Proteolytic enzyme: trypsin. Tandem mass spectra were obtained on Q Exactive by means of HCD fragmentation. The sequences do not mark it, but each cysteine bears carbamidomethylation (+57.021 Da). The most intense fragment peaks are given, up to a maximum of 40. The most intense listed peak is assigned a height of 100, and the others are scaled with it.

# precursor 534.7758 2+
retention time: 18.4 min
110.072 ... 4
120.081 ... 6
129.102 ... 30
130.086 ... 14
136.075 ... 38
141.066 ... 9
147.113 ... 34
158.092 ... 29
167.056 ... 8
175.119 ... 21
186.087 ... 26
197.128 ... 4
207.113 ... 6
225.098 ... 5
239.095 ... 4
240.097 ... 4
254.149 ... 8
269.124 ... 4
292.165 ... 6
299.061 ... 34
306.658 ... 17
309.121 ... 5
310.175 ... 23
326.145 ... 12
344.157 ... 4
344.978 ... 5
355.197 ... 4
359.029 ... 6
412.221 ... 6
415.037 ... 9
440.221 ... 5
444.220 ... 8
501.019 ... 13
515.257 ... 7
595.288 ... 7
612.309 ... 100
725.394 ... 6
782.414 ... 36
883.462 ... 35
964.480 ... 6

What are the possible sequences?
NATGLPAGPDR - 0.99

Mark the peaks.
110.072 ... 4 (n/a)
120.081 ... 6 (n/a)
129.102 ... 30 (n/a)
130.086 ... 14 (n/a)
136.075 ... 38 (n/a)
141.066 ... 9 (n/a)
147.113 ... 34 (n/a)
158.092 ... 29 (a2)
167.056 ... 8 (n/a)
175.119 ... 21 (y1)
186.087 ... 26 (b2)
197.128 ... 4 (n/a)
207.113 ... 6 (n/a)
225.098 ... 5 (n/a)
239.095 ... 4 (n/a)
240.097 ... 4 (n/a)
254.149 ... 8 (n/a)
269.124 ... 4 (b3-H2O)
292.165 ... 6 (n/a)
299.061 ... 34 (n/a)
306.658 ... 17 (y6 2+)
309.121 ... 5 (n/a)
310.175 ... 23 (n/a)
326.145 ... 12 (b4-H2O)
344.157 ... 4 (b4)
344.978 ... 5 (n/a)
355.197 ... 4 (n/a)
359.029 ... 6 (n/a)
412.221 ... 6 (n/a)
415.037 ... 9 (n/a)
440.221 ... 5 (n/a)
444.220 ... 8 (y4)
501.019 ... 13 (n/a)
515.257 ... 7 (y5)
595.288 ... 7 (y6-NH3)
612.309 ... 100 (y6)
725.394 ... 6 (y7)
782.414 ... 36 (y8)
883.462 ... 35 (y9)
964.480 ... 6 (n/a)